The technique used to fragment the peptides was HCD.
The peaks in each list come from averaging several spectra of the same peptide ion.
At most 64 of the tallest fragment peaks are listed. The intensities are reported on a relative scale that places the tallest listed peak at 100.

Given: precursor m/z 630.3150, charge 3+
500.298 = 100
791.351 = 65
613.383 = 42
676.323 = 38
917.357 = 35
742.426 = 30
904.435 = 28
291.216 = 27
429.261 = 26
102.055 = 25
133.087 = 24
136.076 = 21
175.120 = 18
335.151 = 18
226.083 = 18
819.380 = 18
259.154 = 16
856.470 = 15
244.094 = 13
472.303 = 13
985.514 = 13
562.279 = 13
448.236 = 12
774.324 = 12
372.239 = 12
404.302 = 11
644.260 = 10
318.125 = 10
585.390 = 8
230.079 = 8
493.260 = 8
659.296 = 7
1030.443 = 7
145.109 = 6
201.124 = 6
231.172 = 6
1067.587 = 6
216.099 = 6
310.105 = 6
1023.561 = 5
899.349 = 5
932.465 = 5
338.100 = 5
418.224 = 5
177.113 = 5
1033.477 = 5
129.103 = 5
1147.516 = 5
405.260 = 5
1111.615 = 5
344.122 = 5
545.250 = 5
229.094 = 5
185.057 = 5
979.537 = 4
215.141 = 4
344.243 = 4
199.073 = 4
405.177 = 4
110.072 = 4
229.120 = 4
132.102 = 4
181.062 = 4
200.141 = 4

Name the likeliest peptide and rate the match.
[+144.1021]-NIGAIENELDNNLC[+57.0215]R [0.99]

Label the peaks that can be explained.
102.055 (immonium E), 145.109 (intact tag), 175.120 (y1), 201.124 (internal-LD-CO), 216.099 (internal-EN-CO), 226.083 (internal-EN-H2O), 229.094 (internal-NN), 229.120 (internal-LD), 230.079 (internal-DN), 244.094 (internal-EN), 259.154 (b1), 318.125 (y2-NH3), 335.151 (y2), 344.122 (internal-DNN), 344.243 (a2), 372.239 (b2), 429.261 (b3), 448.236 (y3), 472.303 (a4), 500.298 (b4), 545.250 (y4-NH3), 562.279 (y4), 585.390 (a5), 613.383 (b5), 659.296 (y5-NH3), 676.323 (y5), 742.426 (b6), 774.324 (y6-NH3), 791.351 (y6), 856.470 (b7), 904.435 (y7), 985.514 (b8), 1033.477 (y8), 1147.516 (y9)

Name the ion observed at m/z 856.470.
The peak at m/z 856.470 comes from b7, that is, the first 7 residues (NIGAIEN), charge 1+.

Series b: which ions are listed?
b1, b2, b3, b4, b5, b6, b7 and b8.

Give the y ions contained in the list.
y1, y2, y3, y4, y5, y6, y7, y8 and y9.